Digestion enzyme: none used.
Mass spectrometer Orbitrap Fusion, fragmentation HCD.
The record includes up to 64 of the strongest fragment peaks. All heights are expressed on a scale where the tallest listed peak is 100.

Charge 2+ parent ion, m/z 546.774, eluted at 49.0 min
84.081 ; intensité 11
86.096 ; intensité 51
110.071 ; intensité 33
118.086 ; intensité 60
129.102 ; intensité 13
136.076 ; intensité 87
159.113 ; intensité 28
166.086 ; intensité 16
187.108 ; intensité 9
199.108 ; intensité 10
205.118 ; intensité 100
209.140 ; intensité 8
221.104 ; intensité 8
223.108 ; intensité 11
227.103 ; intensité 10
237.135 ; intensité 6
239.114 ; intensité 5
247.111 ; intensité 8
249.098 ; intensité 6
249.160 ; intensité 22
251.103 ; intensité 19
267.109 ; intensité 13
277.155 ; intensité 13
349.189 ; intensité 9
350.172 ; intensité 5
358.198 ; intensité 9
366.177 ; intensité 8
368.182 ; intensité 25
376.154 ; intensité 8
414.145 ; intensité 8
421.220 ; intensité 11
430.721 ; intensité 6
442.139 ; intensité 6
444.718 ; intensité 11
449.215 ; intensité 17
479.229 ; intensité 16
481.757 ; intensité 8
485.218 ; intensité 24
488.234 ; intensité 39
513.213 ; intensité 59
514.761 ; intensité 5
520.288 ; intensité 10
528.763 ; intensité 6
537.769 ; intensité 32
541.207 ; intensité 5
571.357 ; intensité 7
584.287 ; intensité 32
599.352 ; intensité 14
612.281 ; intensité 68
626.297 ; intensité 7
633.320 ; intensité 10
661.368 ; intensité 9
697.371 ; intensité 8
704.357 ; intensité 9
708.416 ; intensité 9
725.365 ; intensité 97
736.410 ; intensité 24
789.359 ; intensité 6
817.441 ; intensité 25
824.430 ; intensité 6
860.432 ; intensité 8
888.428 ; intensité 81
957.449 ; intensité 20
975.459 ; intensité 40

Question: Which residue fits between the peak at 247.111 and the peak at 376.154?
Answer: The separation is 129.043, consistent with glutamate (E) at residue mass 129.043.

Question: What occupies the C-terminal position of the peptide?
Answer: V, valine.

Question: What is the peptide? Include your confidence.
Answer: VM[+15.9949]EHVIYSV
Certainty: 99%

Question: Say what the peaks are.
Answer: 86.096 Imm-L/I; 110.071 Imm-H; 118.086 y1; 136.076 Imm-Y; 187.108 y2-H2O; 205.118 y2; 209.140 internal HV-CO; 223.108 internal YS-CO; 237.135 internal HV; 239.114 internal EH-CO; 247.111 b2; 249.098 internal EH-H2O; 249.160 internal IY-CO; 251.103 internal YS; 267.109 internal EH; 277.155 internal IY; 350.172 y3-H2O; 366.177 internal EHV; 368.182 y3; 376.154 b3; 414.145 internal M[+15.9949]EH; 444.718 b7^2; 449.215 b4-CH4SO; 479.229 b8-H2O^2; 485.218 a4; 488.234 b8^2; 513.213 b4; 537.769 precursor-H2O^2; 584.287 a5; 612.281 b5; 661.368 b6-CH4SO; 697.371 a6; 725.365 b6; 824.430 b7-CH4SO; 860.432 a7; 888.428 b7; 957.449 b8-H2O; 975.459 b8

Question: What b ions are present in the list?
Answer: b2, b3, b4, b5, b6, b7 and b8.